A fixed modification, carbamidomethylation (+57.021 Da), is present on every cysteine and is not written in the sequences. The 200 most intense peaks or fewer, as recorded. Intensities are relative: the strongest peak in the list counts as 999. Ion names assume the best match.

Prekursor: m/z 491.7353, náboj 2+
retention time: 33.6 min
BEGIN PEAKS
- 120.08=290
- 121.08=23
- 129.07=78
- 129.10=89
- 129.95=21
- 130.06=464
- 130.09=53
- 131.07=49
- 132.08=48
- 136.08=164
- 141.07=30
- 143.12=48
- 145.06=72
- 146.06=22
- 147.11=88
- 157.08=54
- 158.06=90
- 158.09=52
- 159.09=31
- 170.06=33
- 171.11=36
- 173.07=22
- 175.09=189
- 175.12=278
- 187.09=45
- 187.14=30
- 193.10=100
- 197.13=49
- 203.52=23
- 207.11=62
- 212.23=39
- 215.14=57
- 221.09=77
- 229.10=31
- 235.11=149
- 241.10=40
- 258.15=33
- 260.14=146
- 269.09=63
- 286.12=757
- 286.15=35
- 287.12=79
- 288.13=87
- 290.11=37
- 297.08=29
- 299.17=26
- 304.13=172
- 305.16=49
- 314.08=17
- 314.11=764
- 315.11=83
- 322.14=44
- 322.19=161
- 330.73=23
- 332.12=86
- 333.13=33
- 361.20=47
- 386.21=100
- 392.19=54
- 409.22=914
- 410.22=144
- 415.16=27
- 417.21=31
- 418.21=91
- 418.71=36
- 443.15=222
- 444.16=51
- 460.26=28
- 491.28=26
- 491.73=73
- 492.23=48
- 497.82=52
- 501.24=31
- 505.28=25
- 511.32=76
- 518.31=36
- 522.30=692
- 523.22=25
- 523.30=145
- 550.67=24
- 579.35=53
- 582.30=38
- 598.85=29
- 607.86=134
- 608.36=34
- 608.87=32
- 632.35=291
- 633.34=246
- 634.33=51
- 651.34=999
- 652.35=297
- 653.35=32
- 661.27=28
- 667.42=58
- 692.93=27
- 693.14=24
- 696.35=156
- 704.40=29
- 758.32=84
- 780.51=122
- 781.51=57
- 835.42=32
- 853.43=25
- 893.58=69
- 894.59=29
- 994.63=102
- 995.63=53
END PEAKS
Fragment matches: y1 (175.12); y2 (322.19); y3 (409.22); y4 (522.30); y5 (651.34); y6 (853.43); b2 (332.12); y1-NH3 (158.09); y2-NH3 (305.16); y3-NH3 (392.19); y4-NH3 (505.28); y5-H2O (633.34); y6-H2O++ (418.21); b2-H2O (314.11); b3-H2O (443.15); a2 (304.13); precursor++ (491.73); internal SF-CO (207.11); internal SF (235.11); imm(F) (120.08); imm(W) (159.09); imm(F) 13C (121.08); b2-H2O 13C (315.11); b2 13C (333.13); y3 13C (410.22); y6-H2O++ 13C (418.71); precursor++ 13C (492.23); y4 13C (523.30); y5 13C (652.35); y5 13C2 (653.35)
Peptide call: EW[+15.9949]ELSFR (prob. 90%)
Calculated monoisotopic mass: 981.4556 Da
Mass error: +0.5 ppm
Matched intensity: 53%
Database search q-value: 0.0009
Protein: Photosystem II protein D1 (psbA, P83755)
Location: 130-136
Species: Arabidopsis thaliana
Precursor neutral mass: 981.456 Da
Residues the ladder does not order: none

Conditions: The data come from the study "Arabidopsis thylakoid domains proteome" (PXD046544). Organism: Arabidopsis thaliana. The sample: strain: Col-0; genotype: wild type; material: thylakoid stroma lamellae fraction. Protein cleavage by trypsin. Which instrument and fragmentation? Q Exactive and HCD.